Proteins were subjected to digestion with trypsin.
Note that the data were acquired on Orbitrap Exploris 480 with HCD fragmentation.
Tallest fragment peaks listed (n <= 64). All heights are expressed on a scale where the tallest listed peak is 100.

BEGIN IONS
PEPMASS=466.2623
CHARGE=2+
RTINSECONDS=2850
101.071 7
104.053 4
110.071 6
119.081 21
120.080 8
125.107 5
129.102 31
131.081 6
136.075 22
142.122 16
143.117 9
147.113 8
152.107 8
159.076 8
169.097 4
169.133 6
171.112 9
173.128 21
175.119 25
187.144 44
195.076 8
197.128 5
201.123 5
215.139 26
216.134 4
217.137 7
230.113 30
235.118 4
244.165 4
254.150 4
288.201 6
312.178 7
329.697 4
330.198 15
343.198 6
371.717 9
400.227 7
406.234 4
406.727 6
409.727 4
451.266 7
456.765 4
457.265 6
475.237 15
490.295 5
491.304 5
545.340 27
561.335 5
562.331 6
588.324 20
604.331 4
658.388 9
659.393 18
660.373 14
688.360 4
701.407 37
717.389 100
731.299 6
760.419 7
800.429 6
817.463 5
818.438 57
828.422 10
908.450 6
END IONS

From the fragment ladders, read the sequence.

The neutral mass is 930.510 Da for the 2+ precursor at m/z 466.2623.

y ions: C-terminus first, starting mass water plus a proton (19.018):
y1 175.119: +156.101 = R
y2 288.201: +113.082 = L/I
y? 545.340: +257.139 = a gap that fits E + K, or R + T (order open)
y? 660.373: +115.033 = D
y? 717.389: +57.016 = G
y? 818.438: +101.049 = T
The gap from the last y ion to the whole peptide (MH+) is 113.08, which corresponds to L/I

Result: LTGD<257.139>LR, incomplete where a mass is shown. Any L could be I.

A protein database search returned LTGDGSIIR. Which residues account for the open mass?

Gap 257.139 -> GSI (257.138)
Total: 930.513 Da calculated, 930.510 Da from the precursor.

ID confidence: 99%
Ions assigned:
ion	m/z
int. TG-CO	131.081
int. TG	159.076
int. SI-CO	173.128
y1	175.119
a2	187.144
b2-H2O	197.128
int. SI	201.123
b2	215.139
a3	244.165
b3-H2O	254.150
y2	288.201
y8(2+)	409.727
precursor-H2O(2+)	457.265
y5	545.340
y6	660.373
y7	717.389
y8-H2O	800.429
y8	818.438